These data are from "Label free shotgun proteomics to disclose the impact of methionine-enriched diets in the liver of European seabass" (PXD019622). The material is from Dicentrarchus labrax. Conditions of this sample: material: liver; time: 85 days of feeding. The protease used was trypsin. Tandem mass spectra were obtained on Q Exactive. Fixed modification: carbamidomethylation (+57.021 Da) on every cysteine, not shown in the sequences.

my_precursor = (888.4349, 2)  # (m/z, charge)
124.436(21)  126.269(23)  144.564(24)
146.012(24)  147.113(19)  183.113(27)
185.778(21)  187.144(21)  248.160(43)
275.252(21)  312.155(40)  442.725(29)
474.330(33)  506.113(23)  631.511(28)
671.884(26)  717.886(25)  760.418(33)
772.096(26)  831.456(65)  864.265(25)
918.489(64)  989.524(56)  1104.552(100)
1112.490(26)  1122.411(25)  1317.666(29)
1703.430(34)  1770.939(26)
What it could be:
1) LSEENVDASAGNDILTK (prob. 99%)
Chemical formula: C73H122N20O31
Calculated mass: 1774.8585 Da
Error: -1.8 ppm
Cleavages seen: 9 of 16
Precursor neutral mass: 1774.855 Da
Stretches of unproven order: L1-E4, N5-V6, G11-D13
Marked peaks:
124.436(21)(?)  126.269(23)(?)  144.564(24)(?)
146.012(24)(?)  147.113(19)(y1)  183.113(27)(b2-H2O)
185.778(21)(?)  187.144(21)(?)  248.160(43)(y2)
275.252(21)(?)  312.155(40)(b3-H2O)  442.725(29)(?)
474.330(33)(y4)  506.113(23)(?)  631.511(28)(?)
671.884(26)(?)  717.886(25)(?)  760.418(33)(y7)
772.096(26)(?)  831.456(65)(y8)  864.265(25)(?)
918.489(64)(y9)  989.524(56)(y10)  1104.552(100)(y11)
1112.490(26)(?)  1122.411(25)(?)  1317.666(29)(y13)
1703.430(34)(?)  1770.939(26)(?)